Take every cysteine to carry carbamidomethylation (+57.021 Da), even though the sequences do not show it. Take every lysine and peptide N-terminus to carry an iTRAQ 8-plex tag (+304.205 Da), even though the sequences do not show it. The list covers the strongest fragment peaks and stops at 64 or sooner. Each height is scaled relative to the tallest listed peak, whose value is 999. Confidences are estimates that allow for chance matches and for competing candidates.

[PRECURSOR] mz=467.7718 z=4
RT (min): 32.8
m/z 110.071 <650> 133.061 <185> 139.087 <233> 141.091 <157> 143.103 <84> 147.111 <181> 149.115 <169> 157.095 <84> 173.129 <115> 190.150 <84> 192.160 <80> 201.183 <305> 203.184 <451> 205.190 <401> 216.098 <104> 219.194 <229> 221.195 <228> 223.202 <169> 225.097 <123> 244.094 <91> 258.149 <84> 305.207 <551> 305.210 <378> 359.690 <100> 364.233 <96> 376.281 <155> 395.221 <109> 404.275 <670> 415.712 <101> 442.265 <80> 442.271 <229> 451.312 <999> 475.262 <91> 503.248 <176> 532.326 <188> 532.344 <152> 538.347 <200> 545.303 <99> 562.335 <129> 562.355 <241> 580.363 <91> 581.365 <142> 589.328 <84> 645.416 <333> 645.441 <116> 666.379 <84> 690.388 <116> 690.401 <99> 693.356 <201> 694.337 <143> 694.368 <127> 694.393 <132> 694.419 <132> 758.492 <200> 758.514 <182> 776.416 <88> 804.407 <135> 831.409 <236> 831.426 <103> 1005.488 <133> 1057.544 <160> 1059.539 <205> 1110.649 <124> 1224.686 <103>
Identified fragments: imm H (110.07) | whole tag (305.21) | b3(2+) (359.69) | b4(2+) (395.22) | b1 (442.27) | y1 (451.31) | b6(2+) (503.25) | y2 (538.35) | b2 (589.33) | a3 (690.39) | b6 (1005.49)
Best hit: HFEATDILVSK
Chance of being right: 99%
Calculated mass: 1867.0665 Da
Precursor mass error: -4.5 ppm
Share of listed intensity explained: 26%
Bond coverage: 7 of 10
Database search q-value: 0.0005
Protein's organism: Felis catus

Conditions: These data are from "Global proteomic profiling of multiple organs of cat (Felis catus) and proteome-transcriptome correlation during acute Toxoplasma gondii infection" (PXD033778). The analysed material came from Felis catus. Recorded for this sample: time: 7 days post-infection. The peptides result from digestion with trypsin. Measurements were performed with TripleTOF 5600 as the instrument.